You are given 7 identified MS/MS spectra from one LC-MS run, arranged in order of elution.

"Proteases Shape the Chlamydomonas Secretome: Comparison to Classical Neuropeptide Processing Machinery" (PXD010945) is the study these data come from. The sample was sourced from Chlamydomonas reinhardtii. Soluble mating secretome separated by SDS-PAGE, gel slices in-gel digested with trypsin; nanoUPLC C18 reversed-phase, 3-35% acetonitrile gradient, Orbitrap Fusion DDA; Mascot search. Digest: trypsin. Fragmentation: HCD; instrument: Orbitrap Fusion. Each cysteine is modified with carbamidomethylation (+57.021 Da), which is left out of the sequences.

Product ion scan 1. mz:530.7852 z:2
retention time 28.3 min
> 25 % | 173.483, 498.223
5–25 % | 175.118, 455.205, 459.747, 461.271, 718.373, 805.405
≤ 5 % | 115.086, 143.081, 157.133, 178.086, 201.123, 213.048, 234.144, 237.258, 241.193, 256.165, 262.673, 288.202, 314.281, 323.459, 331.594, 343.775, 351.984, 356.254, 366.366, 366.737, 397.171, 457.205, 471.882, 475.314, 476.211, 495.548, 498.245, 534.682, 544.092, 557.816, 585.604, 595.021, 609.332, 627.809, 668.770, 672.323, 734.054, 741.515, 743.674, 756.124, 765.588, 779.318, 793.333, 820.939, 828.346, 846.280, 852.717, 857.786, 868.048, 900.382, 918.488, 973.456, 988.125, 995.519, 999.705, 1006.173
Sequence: AALSEQGAVSK
Confidence in the match: 0.99
Bond coverage: 5 of 10
Protein: Vacuolar protein 8 (CHLRE_01g032000v5, A0A2K3E6S2)
Ions assigned: 234.14 y2 +SK | 461.27 y5 +GAV | 718.37 y7 +EQ | 805.41 y8 +S | 918.49 y9 +L | 459.75 y9^2 | 143.08 b2 +AA | 256.17 b3 +L | 115.09 a2

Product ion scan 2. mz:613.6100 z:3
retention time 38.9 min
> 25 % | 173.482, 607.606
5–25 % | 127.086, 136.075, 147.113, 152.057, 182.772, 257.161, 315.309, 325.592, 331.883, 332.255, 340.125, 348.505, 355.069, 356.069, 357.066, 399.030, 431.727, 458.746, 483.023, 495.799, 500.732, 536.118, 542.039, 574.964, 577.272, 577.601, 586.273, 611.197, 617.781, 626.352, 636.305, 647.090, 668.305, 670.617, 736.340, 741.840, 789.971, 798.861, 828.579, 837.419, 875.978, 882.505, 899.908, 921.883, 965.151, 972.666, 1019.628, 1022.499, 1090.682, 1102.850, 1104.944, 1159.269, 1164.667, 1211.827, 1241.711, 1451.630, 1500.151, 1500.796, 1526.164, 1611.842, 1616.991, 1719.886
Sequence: QNNFTVASM(ox)HGDM(ox)VQK
Confidence in the match: 0.90
Bond coverage: 6 of 15
Protein: RNA helicase (CHLRE_03g199647v5, A0A2K3DZM1)
Ions assigned: 147.11 y1 +K | 636.31 y5 | 617.78 y11^2 | 668.31 y12^2 +T | 741.84 y13^2 +F | 798.86 y14^2 +N | 257.16 y2-H2O | 340.13 b3-NH3 | 607.61 precursor-H2O^3

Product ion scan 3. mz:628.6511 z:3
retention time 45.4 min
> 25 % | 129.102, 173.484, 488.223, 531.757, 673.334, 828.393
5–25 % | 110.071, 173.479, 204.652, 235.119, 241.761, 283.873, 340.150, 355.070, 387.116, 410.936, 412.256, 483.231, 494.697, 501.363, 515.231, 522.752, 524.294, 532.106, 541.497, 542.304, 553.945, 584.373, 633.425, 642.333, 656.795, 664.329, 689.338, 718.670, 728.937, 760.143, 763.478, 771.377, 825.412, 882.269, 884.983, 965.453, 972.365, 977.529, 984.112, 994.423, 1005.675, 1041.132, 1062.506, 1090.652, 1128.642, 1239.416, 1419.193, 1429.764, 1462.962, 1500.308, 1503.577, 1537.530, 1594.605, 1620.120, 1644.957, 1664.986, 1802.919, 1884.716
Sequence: (pyro)-QIDAKPSVPHGEGGQQPR
Confidence in the match: 0.90
Bond coverage: 8 of 17
Protein: RRM domain-containing protein (CHLRE_12g560300v5, A0A2K3D5I3)
Ions assigned: 642.33 y6 | 771.38 y7 +E | 828.39 y8 +G | 965.45 y9 +H | 483.23 y9^2 | 1062.51 y10 +P | 531.76 y10^2 | 673.33 y13^2 +PSV | 553.95 y16^3 +DAK | 340.15 b3 +(pyro)-QID | 522.75 y10-H2O^2 | 664.33 y13-H2O^2 | 412.26 int(KPSV) | 110.07 immonium H

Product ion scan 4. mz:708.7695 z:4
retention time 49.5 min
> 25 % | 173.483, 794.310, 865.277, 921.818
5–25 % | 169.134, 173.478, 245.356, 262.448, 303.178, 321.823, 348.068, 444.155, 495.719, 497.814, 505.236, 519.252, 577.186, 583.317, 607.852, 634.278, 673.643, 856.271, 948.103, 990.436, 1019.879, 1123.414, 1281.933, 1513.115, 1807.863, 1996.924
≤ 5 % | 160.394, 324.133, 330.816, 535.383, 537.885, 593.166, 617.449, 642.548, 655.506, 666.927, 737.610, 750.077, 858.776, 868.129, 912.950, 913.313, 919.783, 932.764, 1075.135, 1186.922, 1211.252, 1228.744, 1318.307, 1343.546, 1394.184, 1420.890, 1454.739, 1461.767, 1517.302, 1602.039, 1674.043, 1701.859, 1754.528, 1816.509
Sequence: ATCCDDHEHCCPADLPVCDTDAGR
Confidence in the match: 0.90
Bond coverage: 6 of 23
Protein: Uncharacterized protein (CHLRE_09g407700v5, A0A2K3DFE4)
Ions assigned: 303.18 y3 +AGR | 519.25 y5 +TD | 634.28 y6 +D | 794.31 y7 +C | 990.44 y9 +PV | 495.72 y9^2 | 865.28 b14^2 | 577.19 b14^3 | 921.82 b15^2 +L | 1019.88 b17^2 +PV | 856.27 b14-H2O^2 | 444.16 int(CPAD)

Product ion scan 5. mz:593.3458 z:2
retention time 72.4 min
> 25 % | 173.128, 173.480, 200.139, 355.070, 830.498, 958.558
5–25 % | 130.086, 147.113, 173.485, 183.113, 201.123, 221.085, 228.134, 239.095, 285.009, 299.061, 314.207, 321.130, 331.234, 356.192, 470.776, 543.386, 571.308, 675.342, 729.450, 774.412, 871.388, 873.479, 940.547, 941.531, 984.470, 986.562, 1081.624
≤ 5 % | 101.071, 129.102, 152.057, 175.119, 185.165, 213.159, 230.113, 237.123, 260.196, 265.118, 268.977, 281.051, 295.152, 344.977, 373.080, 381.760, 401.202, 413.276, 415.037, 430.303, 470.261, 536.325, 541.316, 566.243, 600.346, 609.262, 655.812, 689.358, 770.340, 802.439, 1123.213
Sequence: NLQTGELVAIK
Confidence in the match: 0.99
Bond coverage: 9 of 10
Protein: Uncharacterized protein (CHLRE_06g292700v5, A8JFM9)
Ions assigned: 147.11 y1 +K | 260.20 y2 +I | 331.23 y3 +A | 430.30 y4 +V | 543.39 y5 +L | 729.45 y7 +GE | 830.50 y8 +T | 958.56 y9 +Q | 536.33 y10^2 +L | 228.13 b2 +NL | 356.19 b3 +Q | 129.10 y1-H2O | 130.09 y1-NH3 | 314.21 y3-NH3 | 413.28 y4-NH3 | 940.55 y9-H2O | 941.53 y9-NH3 | 470.78 y9-H2O^2 | 200.14 a2 | 401.20 int(TGEL) | 101.07 immonium Q
Likely interfering peptide: TVLVVGGDALSR/2 at m/z 593.84, with 175.12 y1 | 201.12 b2 | 675.34 y7 | 774.41 y8 | 873.48 y9 | 986.56 y10

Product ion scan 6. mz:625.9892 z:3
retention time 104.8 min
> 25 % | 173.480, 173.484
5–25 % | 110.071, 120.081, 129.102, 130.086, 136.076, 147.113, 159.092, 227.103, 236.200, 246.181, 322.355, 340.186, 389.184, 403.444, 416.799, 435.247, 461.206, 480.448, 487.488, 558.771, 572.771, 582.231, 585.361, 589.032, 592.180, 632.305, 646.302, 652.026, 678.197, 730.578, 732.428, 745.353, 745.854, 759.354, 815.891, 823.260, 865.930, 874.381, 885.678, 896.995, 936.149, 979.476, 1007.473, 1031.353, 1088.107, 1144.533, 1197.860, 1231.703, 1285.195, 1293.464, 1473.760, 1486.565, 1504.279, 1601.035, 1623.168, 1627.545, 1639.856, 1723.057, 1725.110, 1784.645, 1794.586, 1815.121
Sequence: VREWYSWHFPELVK
Confidence in the match: 0.90
Bond coverage: 6 of 13
Protein: Nucleolar protein 56 (CHLRE_12g525200v5, A0A2K3D4E7)
Ions assigned: 147.11 y1 +K | 246.18 y2 +V | 585.36 y5 +PEL | 732.43 y6 +F | 435.25 y7^2 +H | 1007.47 b7 | 1144.53 b8 +H | 572.77 b8^2 | 646.30 b9^2 +F | 759.35 b11^2 +PE | 815.89 b12^2 +L | 129.10 y1-H2O | 130.09 y1-NH3 | 120.08 b2-NH3^2 | 979.48 a7 | 340.19 int(PEL) | 110.07 immonium H | 136.08 immonium Y | 159.09 immonium W

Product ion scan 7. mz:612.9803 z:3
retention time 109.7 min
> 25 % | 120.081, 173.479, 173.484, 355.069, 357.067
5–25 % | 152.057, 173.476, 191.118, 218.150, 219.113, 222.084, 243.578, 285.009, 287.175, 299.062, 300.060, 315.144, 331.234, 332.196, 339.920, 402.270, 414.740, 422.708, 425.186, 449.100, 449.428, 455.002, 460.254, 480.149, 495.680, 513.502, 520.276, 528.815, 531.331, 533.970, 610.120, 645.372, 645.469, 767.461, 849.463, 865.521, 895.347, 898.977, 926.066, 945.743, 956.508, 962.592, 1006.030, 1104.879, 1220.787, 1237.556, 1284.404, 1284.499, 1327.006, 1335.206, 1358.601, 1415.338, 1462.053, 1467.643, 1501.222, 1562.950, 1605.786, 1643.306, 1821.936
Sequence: AFIAGVADDQGFGWAIAK
Confidence in the match: 0.90
Bond coverage: 8 of 17
Protein: Uncharacterized protein (CHLRE_06g294950v5, A0A2K3DQI2)
Ions assigned: 218.15 y2 +AK | 331.23 y3 +I | 402.27 y4 +A | 645.37 y6 +GW | 849.46 y8 +GF | 219.11 b2 +AF | 332.20 b3 +I | 460.25 b5 +AG | 191.12 a2 | 315.14 int(GWA) | 120.08 immonium F